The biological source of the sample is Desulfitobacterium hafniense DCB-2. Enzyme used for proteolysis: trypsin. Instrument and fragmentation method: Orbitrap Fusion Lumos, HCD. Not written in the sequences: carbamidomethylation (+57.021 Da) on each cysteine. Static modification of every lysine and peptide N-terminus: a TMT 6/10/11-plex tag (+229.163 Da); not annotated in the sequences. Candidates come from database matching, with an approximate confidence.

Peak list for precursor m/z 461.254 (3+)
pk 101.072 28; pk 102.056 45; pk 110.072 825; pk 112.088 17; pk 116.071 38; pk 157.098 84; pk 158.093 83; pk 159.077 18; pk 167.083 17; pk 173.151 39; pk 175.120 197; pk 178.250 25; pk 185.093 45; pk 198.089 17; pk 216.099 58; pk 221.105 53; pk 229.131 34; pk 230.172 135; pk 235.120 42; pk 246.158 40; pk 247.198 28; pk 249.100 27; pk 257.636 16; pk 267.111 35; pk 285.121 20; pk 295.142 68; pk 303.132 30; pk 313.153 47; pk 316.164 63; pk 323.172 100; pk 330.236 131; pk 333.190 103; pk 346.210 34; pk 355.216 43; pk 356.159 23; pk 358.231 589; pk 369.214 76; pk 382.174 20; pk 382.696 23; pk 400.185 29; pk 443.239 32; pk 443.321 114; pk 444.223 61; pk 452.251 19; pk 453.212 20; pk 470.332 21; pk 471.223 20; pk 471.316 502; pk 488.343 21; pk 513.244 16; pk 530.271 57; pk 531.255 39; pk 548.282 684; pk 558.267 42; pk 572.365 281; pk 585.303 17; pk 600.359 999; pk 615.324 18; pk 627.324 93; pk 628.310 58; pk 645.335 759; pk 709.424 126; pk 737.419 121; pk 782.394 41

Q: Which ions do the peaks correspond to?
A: 175.12: y1, 246.16: y2, 333.19: y3, 548.28: y5, 645.34: y6, 323.17: y6²⁺, 782.39: y7, 358.23: b1, 471.32: b2, 600.36: b3, 737.42: b4, 369.21: b4²⁺, 158.09: y1-NH3, 229.13: y2-NH3, 316.16: y3-NH3, 443.24: y4-H2O, 444.22: y4-NH3, 530.27: y5-H2O, 531.26: y5-NH3, 627.32: y6-H2O, 628.31: y6-NH3, 382.70: y7-H2O²⁺, 452.25: b6-H2O²⁺, 330.24: a1, 443.32: a2, 572.37: a3, 709.42: a4, 157.10: int. PS-CO, 159.08: int. SA, 167.08: int. PS-H2O, 185.09: int. PS, 198.09: int. SQ-H2O, 216.10: int. SQ, 235.12: int. HP, 249.10: int. EH-H2O, 267.11: int. EH, 285.12: int. SQS-H2O, 295.14: int. PSQ-H2O, 303.13: int. SQS, 313.15: int. PSQ, 400.19: int. PSQS, 471.22: int. PSQSA, 101.07: imm Q, 102.06: imm E, 110.07: imm H, 112.09: imm R-NH3, 230.17: whole tag

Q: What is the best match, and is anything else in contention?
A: QLEHPSQSAR (prob. 99%)